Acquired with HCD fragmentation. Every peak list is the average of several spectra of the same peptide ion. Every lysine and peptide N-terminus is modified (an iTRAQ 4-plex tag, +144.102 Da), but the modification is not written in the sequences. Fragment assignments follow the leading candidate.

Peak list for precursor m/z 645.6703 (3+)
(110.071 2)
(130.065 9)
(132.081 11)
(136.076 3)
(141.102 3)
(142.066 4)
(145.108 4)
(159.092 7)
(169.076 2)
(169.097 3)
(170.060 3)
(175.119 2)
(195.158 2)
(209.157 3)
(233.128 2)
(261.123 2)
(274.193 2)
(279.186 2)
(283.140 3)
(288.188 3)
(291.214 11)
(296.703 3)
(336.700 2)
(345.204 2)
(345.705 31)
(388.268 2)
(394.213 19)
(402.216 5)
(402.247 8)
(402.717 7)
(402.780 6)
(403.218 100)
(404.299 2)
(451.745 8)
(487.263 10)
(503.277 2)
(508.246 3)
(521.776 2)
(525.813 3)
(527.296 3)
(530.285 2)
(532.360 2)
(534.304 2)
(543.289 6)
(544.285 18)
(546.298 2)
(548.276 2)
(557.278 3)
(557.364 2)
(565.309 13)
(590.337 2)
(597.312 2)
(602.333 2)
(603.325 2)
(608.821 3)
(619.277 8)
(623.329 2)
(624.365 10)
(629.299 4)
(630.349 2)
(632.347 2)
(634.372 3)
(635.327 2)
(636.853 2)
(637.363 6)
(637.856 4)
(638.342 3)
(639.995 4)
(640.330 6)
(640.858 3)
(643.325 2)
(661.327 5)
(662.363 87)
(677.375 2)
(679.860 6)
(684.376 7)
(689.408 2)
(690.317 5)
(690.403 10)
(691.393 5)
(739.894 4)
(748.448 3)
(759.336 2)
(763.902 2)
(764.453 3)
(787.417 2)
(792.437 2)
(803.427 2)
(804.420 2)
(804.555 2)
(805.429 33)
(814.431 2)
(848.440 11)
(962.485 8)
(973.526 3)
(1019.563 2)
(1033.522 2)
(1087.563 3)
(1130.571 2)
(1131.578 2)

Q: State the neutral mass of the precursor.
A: Mass (neutral) 1933.989 Da, computed as (m/z − 1.00728) × 3.

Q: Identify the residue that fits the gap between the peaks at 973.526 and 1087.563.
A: The peaks are 114.037 apart, matching asparagine (N) with residue mass 114.043.

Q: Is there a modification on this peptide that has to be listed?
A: Modifications to report: none.

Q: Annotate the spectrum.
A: 175.119: y1, 402.247: y3, 565.309: y4, 662.363: y5, 848.440: y6, 962.485: y7, 1033.522: y8, 1130.571: y9, 209.157: b1 2+, 288.188: b3 2+, 690.403: b4, 345.705: b4 2+, 805.429: b5, 403.218: b5 2+, 451.745: b6 2+, 973.526: b7, 487.263: b7 2+, 1087.563: b8, 544.285: b8 2+, 557.278: y9-NH3 2+, 557.364: b3-H2O, 279.186: b3-H2O 2+, 336.700: b4-H2O 2+, 787.417: b5-H2O, 394.213: b5-H2O 2+, 639.995: prec-NH3 3+, 141.102: internal PA-CO, 169.097: internal PA, 233.128: internal PY-CO, 261.123: internal PY, 283.140: internal PAN, 136.076: imm. Y, 159.092: imm. W, 145.108: intact tag, 640.330: prec-NH3 3+ M+1, 1131.578: y9 M+1

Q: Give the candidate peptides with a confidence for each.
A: KASDDPANWPYNLR (confidence 99%)